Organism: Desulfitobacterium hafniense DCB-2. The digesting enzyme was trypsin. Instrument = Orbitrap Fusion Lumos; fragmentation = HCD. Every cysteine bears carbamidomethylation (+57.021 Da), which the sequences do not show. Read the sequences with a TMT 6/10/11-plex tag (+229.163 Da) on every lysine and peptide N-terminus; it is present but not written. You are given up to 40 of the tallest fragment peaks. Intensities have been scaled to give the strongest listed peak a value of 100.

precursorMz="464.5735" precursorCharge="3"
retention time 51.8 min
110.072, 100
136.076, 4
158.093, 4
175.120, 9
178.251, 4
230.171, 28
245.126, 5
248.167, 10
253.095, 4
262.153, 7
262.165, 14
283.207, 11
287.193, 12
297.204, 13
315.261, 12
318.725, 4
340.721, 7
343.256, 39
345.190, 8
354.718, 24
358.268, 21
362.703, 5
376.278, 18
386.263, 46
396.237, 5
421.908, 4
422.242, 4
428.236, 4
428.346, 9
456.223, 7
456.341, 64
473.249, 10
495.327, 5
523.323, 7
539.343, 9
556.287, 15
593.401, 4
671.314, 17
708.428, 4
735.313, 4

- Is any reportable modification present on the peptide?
  Yes. Present: oxidation on M5 and oxidation on M7.

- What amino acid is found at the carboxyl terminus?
  That is arginine (R).

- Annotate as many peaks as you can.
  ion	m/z
immonium H	110.072
y1-NH3	158.093
y1	175.120
cleaved tag	230.171
y2-NH3	245.126
int HD	253.095
y2	262.153
b3²⁺	297.204
a1	315.261
b1	343.256
y3-CH4SO	345.190
b4²⁺	354.718
b5²⁺	428.236
a2	428.346
b2	456.341
y4-CH4SO	473.249
b3	593.401
b4	708.428
y6-CH4SO	735.313

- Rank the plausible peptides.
  * LLHDM[Oxidation]QM[Oxidation]SR - very strong, 99%

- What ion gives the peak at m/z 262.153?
  The identity of the m/z 262.153 peak is y2: the last 2 residues (SR), charge 1+.